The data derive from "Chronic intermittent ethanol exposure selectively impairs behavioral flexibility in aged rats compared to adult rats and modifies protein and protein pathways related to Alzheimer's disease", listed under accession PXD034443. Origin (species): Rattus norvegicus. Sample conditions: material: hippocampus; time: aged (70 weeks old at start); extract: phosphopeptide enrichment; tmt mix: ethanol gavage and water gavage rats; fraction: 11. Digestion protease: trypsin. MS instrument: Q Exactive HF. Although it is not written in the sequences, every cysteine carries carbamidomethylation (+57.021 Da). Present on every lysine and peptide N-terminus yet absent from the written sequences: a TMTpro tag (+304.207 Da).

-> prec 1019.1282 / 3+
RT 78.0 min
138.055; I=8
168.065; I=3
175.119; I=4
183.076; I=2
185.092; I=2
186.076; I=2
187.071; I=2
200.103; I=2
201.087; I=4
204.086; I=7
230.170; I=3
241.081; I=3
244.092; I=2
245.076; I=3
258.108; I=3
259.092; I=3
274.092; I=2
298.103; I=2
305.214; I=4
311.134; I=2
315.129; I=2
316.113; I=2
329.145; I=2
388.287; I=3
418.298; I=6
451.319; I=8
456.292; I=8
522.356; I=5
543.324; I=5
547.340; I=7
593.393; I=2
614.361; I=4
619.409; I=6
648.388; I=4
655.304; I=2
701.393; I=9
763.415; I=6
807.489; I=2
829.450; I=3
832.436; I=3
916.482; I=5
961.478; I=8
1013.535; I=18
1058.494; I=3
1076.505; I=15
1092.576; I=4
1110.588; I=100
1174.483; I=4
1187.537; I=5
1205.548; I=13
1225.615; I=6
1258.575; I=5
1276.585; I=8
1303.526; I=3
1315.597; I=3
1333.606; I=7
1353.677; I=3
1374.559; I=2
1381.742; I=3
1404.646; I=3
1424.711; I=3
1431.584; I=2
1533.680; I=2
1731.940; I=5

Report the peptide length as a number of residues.
The peptide is 26 residues long.

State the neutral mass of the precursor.
3054.363 Da, from (m/z − 1.00728) × 3.

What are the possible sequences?
IETDS(ph)EDEAGAEAQDPPSQSASPALR (confidence 99%)

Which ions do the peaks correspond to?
{"175.119": "y1", "456.292": "y4", "543.324": "y5", "614.361": "y6", "701.393": "y7", "829.450": "y8", "916.482": "y9", "1013.535": "y10", "1110.588": "y11", "1225.615": "y12", "1353.677": "y13", "1424.711": "y14", "418.298": "b1", "547.340": "b2", "648.388": "b3", "763.415": "b4", "1174.483": "b7", "1303.526": "b8", "1374.559": "b9", "1431.584": "b10", "1092.576": "y11-H2O", "832.436": "b5-H3PO4", "961.478": "b6-H3PO4", "1076.505": "b7-H3PO4", "1205.548": "b8-H3PO4", "1276.585": "b9-H3PO4", "1333.606": "b10-H3PO4", "1404.646": "b11-H3PO4", "1533.680": "b12-H3PO4", "183.076": "int(EA-H2O)", "185.092": "int(PS)", "200.103": "int(AQ)", "201.087": "int(EA)", "244.092": "int(QD)", "245.076": "int(ED)", "258.108": "int(EAG)", "298.103": "int(DEA-H2O)", "311.134": "int(EAQ-H2O)", "315.129": "int(AQD)", "316.113": "int(DEA)", "329.145": "int(EAQ)", "305.214": "intact tag"}

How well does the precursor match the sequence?
The calculated m/z comes out at 1019.1282, for an error of 0.0 ppm.

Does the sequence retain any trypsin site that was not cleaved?
None present.